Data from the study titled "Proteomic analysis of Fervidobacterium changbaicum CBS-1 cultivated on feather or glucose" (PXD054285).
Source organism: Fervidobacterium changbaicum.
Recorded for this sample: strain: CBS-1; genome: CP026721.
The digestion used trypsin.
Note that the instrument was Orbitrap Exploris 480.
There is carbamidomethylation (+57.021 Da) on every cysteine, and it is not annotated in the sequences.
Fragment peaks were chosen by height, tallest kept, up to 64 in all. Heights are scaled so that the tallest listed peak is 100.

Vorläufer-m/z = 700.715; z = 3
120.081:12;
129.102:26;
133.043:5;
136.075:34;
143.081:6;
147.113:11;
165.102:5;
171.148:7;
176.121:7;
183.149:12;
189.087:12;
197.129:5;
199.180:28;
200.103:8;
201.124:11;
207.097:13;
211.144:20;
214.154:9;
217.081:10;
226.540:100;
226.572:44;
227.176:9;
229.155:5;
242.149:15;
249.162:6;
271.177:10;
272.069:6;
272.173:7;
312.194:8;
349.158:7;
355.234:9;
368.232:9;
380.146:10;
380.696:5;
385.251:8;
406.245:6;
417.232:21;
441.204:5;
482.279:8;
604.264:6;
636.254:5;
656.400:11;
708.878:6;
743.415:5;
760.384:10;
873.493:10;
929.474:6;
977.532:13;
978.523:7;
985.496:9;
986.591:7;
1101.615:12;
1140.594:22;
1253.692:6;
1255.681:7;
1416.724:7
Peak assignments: 136.075 Imm-Y; 199.180 a2; 129.102 y1-H2O; 1140.594 y9; 977.532 y8; 147.113 y1; 380.146 int SEY; 355.234 b3; 227.176 b2; 1253.692 y10; 406.245 y3; 708.878 y11++
Putative IDs:
1. ILQLSEYIYDETLIMKK, probability 98%
Modified residues: none
Explained intensity: 26%
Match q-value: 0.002
Source protein: Response regulator (CBS1_04170, A0ABX5QRE2)
Species: Fervidobacterium changbaicum
Observed mass: 2099.123 Da
Specificity: one end was not made by the enzyme
Residues whose order the peaks leave open: L4-E6, D10-I14, M15-K16